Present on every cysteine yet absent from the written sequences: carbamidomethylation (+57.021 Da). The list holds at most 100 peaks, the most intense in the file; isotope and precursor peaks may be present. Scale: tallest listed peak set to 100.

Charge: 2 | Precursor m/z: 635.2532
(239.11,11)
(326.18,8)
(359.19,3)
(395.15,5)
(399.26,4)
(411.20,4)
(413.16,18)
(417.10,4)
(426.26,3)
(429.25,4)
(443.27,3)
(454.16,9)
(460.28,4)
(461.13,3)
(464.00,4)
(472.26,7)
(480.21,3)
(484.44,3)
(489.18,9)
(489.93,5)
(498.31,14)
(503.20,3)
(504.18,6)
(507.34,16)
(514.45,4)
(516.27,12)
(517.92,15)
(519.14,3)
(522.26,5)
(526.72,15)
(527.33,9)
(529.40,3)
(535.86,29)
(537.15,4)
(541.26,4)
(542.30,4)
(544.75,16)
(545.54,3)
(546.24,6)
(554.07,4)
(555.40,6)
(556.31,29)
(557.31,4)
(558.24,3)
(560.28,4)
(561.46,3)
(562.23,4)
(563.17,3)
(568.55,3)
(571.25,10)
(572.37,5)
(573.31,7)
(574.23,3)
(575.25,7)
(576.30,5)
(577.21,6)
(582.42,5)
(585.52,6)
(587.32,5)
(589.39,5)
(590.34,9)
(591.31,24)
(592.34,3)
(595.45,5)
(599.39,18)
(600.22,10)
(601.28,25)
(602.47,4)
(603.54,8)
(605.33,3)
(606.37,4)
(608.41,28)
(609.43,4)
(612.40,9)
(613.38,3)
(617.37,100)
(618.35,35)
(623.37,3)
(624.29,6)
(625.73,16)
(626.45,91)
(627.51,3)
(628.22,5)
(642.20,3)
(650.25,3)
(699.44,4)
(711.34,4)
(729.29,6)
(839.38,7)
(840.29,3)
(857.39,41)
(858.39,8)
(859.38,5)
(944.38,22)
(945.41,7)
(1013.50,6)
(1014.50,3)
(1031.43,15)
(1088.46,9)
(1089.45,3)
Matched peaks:
239.11  y2
326.18  y3
413.16  y4
541.26  y5
628.22  y6
411.20  b4
498.31  b5
642.20  b7
729.29  b8
857.39  b9
944.38  b10
1031.43  b11
516.27  b11++
1088.46  b12
544.75  b12++
395.15  y4-H2O
480.21  b5-H2O
537.15  b6-H2O
624.29  b7-H2O
711.34  b8-H2O
839.38  b9-H2O
1013.50  b11-H2O
626.45  precursor-H2O++
858.39  b9 iso1
945.41  b10 iso1
1014.50  b11-H2O iso1
1089.45  b12 iso1
Plausible peptides:
* GQ[Deamidated]HSSGSSQSSGY (95%)
Formula: C49H72N16O24
Theoretical neutral mass: 1268.4905 Da
Cleavages seen: 8 of 12
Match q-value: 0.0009
Protein match: Filaggrin-2 (FLG2, Q5D862)
Taxon: Homo sapiens
Neutral mass: 1268.492 Da
Order not shown by the fragments: G1-S4, G6-S7

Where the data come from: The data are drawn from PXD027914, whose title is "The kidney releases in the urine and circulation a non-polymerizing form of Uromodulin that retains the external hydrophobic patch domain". Taxonomy: Homo sapiens. Conditions of this sample: method: Orbitrap Fusion Lumos, chymotrypsin digest, CID. For digestion, chymotrypsin was used. MS/MS fragmentation: CID. Fragment masses are of low resolution, good to about 0.5 m/z.